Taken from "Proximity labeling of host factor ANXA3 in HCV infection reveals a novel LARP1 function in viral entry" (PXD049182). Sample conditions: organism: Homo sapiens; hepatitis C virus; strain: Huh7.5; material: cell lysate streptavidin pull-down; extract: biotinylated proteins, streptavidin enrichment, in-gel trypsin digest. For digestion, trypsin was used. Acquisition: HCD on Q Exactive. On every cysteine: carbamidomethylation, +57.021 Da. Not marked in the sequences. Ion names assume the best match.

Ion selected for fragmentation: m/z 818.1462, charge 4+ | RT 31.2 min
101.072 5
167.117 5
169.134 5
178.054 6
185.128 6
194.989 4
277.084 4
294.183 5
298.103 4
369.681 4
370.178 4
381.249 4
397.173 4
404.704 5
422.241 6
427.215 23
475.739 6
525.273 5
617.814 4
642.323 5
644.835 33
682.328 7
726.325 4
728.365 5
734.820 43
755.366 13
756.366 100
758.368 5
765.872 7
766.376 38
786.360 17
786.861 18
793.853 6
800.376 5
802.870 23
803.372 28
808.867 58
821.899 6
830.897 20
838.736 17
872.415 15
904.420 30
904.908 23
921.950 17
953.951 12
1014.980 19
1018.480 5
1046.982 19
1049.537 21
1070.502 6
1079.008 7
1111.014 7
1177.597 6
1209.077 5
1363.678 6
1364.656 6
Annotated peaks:
ion	m/z
y1 +R(+10)	185.128
y3 +PV	381.249
y12²⁺	644.835
y15²⁺ +GAD	766.376
y16²⁺ +E	830.897
y17²⁺ +M(ox)	904.420
y18²⁺ +V	953.951
y19²⁺ +E	1018.480
y20²⁺ +G	1046.982
y21²⁺ +Q	1111.014
y23²⁺ +PV	1209.077
y24³⁺ +P	838.736
b5	642.323
b6 +N	756.366
b7²⁺ +P	427.215
b8²⁺ +P	475.739
b9 +V	1049.537
b9²⁺	525.273
b10 +Q	1177.597
b11²⁺ +G	617.814
b12²⁺ +E	682.328
y1-H2O	167.117
y5-NH3²⁺	294.183
y7-H2O²⁺	422.241
y16-H2O²⁺	821.899
y17-CH4SO²⁺	872.415
y18-CH4SO²⁺	921.950
y20-CH4SO²⁺	1014.980
y21-CH4SO²⁺	1079.008
b6-H2O²⁺	369.681
b6-NH3²⁺	370.178
int(M(ox)E)	277.084
immonium Q	101.072
Plausible peptides:
- R(+10)PQYSNPPVQGEVM(ox)EGADNQGAGEQGR(+10)PVR(+10)	90%
Modifications: a heavy SILAC label on R1, oxidation on M14, a heavy SILAC label on R27 and a heavy SILAC label on R30
Molecular formula: C115[13C]18H211N33[15N]12O48S
Theoretical neutral mass: 3268.5422 Da
Explained intensity: 61%
Cleavages seen: 14 of 29
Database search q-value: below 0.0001
Order not fixed by the main ion series: R1-S5, G16-D18, N19-R27, P28-V29